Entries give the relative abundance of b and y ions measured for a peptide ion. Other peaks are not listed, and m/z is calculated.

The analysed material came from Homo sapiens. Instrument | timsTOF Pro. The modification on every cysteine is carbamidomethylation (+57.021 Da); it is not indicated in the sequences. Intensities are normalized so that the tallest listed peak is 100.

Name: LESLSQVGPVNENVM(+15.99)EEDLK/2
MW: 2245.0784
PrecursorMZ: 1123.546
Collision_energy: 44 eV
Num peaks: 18
375.224 25 y3
504.266 69 y4
530.282 48 b5
633.309 69 y5
658.341 32 b6
757.409 61 b7
780.344 62 y6
814.430 39 b8
879.413 69 y7
993.456 90 y8
1010.552 32 b10
1122.498 94 y9
1124.595 100 b11
1236.541 10 y10
1432.662 47 y12
1466.749 24 b14
1489.684 39 y13
1588.752 36 y14

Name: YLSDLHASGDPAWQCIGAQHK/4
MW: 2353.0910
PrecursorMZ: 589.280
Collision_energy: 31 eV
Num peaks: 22
277.155 41 b2
284.172 52 y2
327.190 60 y6++
412.230 36 y3
444.217 21 b8++
479.214 8 b4
483.267 54 y4
530.241 62 b10++
540.289 35 y5
564.274 44 y9++
592.298 16 b5
648.319 33 y11++
653.373 52 y6
729.357 17 b6
813.378 100 y15++
813.404 35 y7
887.426 14 b8
941.462 17 y8
1059.474 18 b10
1127.542 19 y9
1198.579 6 y10
1227.564 22 b12

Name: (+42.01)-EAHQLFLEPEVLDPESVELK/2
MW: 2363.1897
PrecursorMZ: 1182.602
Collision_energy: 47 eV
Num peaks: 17
380.156 59 b3
389.239 47 y3
488.308 33 y4
508.215 72 b4
575.340 40 y5
621.299 100 b5
704.383 23 y6
768.367 52 b6
801.435 66 y7
881.452 19 b7
916.462 15 y8
1010.494 25 b8
1029.546 27 y9
1128.615 28 y10
1335.658 18 b11
1354.710 16 y12
1596.837 22 y14